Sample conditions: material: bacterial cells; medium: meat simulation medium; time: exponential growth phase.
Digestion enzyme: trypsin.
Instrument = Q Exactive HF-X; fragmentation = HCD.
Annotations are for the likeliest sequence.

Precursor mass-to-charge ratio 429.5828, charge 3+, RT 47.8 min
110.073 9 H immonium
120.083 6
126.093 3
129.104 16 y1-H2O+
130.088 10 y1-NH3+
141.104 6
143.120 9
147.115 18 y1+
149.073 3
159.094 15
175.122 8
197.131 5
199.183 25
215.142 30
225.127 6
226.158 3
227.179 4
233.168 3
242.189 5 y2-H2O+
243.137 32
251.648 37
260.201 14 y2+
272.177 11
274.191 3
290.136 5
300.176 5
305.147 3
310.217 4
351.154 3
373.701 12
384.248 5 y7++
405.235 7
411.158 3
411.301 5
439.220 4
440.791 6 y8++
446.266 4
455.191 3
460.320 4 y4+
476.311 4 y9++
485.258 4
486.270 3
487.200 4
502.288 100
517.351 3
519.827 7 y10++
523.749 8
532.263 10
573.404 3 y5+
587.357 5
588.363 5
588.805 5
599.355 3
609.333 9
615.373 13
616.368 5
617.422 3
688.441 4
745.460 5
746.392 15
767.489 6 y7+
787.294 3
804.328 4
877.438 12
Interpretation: M(ox)TSAIGHLLSIK - 90%
PTMs: oxidation on M1
Molecular formula: C56H99N15O17S
Calculated monoisotopic mass: 1285.7064 Da
Precursor mass error: +15.6 ppm
Share of listed intensity explained: 18%
Bond coverage: 8 of 11
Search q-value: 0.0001
Likely co-fragmented peptide: IIWMHYGELK/3 at m/z 430.57, with 227.18 [b2+] | 446.27 [y4+] | 609.33 [y5+] | 746.39 [y6+] | 877.44 [y7+]